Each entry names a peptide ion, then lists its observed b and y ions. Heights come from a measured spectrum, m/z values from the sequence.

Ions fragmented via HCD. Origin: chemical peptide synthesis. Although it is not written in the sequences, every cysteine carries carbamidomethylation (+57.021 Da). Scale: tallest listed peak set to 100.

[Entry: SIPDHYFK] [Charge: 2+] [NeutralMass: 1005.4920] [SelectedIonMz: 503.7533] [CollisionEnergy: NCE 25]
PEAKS
147.113 , 1 y1
201.123 , 16 b2
294.181 , 1 y2
297.655 , 1 y4++
355.169 , 1 y5++
403.695 , 100 y6++
457.245 , 1 y3
460.237 , 1 y7++
550.262 , 1 b5
594.303 , 4 y4
709.330 , 2 y5
713.325 , 1 b6
806.383 , 54 y6
860.394 , 1 b7

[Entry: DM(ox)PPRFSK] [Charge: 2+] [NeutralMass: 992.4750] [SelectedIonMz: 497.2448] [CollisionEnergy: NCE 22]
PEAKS
147.113 , 2 y1
234.145 , 1 y2
263.070 , 45 b2
360.122 , 1 b3
366.214 , 29 y6++
439.731 , 61 y7++
537.314 , 1 y4
634.367 , 7 y5
731.420 , 100 y6
847.377 , 4 b7

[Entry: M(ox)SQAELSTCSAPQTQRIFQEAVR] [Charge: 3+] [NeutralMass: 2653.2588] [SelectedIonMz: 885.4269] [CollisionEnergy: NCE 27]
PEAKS
235.075 , 10 b2
363.133 , 25 b3
434.170 , 22 b4
563.213 , 16 b5
736.902 , 30 y12++
772.421 , 20 y13++
815.937 , 15 y14++
895.952 , 24 y15++
946.476 , 45 y16++
989.992 , 100 y17++
1046.534 , 83 y18++
1111.055 , 44 y19++
1146.574 , 58 y20++
1210.603 , 10 y21++

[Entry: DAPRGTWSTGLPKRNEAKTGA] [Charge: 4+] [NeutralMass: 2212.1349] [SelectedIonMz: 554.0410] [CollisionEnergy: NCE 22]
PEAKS
147.076 , 13 y2
187.071 , 17 b2
357.868 , 7 y10+++
392.690 , 9 b7++
436.206 , 9 b8++
448.253 , 20 y13+++
477.263 , 29 y14+++
515.241 , 17 b10++
536.299 , 100 y10++
539.290 , 10 y15+++
571.783 , 8 b11++
589.636 , 7 b16+++
592.841 , 8 y11++
598.294 , 13 b6
621.352 , 67 y12++
671.875 , 29 y13++
676.364 , 78 y19+++
715.392 , 48 y14++
784.374 , 15 b7
808.431 , 12 y15++
871.406 , 9 b8
1029.475 , 7 b10

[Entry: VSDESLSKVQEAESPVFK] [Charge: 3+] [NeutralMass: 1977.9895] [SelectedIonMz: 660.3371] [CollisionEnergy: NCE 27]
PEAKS
147.113 , 5 y1
187.108 , 39 b2
197.128 , 1 y3++
294.181 , 11 y2
302.135 , 12 b3
389.211 , 1 y7++
393.250 , 1 y3
423.714 , 1 b8++
431.177 , 9 b4
473.248 , 1 b9++
490.302 , 11 y4
517.761 , 2 y9++
537.277 , 3 b10++
567.295 , 2 y10++
577.334 , 16 y5
601.799 , 3 b11++
631.343 , 10 y11++
637.317 , 2 b12++
674.859 , 38 y12++
701.838 , 1 b13++
706.377 , 14 y6
718.325 , 1 b7
731.401 , 32 y13++
745.354 , 1 b14++
774.917 , 71 y14++
777.414 , 17 y7
839.438 , 35 y15++
846.420 , 5 b8
896.952 , 98 y16++
906.457 , 19 y8
940.468 , 100 y17++
945.489 , 9 b9
1034.515 , 11 y9
1073.547 , 1 b10
1133.584 , 8 y10
1202.590 , 1 b11
1261.679 , 2 y11
1348.711 , 3 y12

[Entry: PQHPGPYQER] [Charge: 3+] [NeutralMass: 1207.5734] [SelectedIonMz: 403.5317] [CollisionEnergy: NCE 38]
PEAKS
175.119 , 72 y1
226.119 , 40 b2
230.619 , 9 b4++
259.130 , 12 b5++
304.162 , 16 y2
346.672 , 16 y5++
363.178 , 100 b3
423.709 , 10 y7++
432.220 , 52 y3
517.252 , 17 b5
595.283 , 94 y4
692.336 , 51 y5
749.358 , 75 y6
846.410 , 49 y7

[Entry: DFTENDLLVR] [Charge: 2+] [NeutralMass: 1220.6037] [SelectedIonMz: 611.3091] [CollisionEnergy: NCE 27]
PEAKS
175.119 , 21 y1
263.103 , 45 b2
274.187 , 19 y2
364.150 , 16 b3
365.216 , 1 y6++
387.271 , 19 y3
429.738 , 2 y7++
480.261 , 23 y8++
493.193 , 2 b4
500.355 , 17 y4
553.796 , 3 y9++
607.236 , 1 b5
615.382 , 19 y5
722.263 , 2 b6
729.425 , 74 y6
835.347 , 1 b7
858.468 , 60 y7
948.431 , 2 b8
959.516 , 100 y8

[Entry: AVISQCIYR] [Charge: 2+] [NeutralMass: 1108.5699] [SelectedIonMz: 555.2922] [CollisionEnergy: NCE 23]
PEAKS
171.113 , 44 b2
175.119 , 6 y1
284.197 , 22 b3
338.182 , 12 y2
370.181 , 6 y5++
371.229 , 7 b4
413.697 , 6 y6++
451.266 , 5 y3
470.239 , 98 y7++
499.287 , 3 b5
519.774 , 5 y8++
611.297 , 22 y4
659.318 , 3 b6
739.356 , 22 y5
772.402 , 2 b7
826.388 , 100 y6
935.466 , 1 b8
939.472 , 68 y7
1038.540 , 1 y8

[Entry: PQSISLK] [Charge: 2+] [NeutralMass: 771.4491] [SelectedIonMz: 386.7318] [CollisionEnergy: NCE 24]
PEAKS
147.113 , 37 y1
226.119 , 46 b2
260.197 , 10 y2
313.151 , 10 b3
338.205 , 1 y6++
347.229 , 14 y3
426.235 , 6 b4
460.313 , 5 y4
513.267 , 12 b5
547.345 , 100 y5
626.351 , 3 b6
675.404 , 70 y6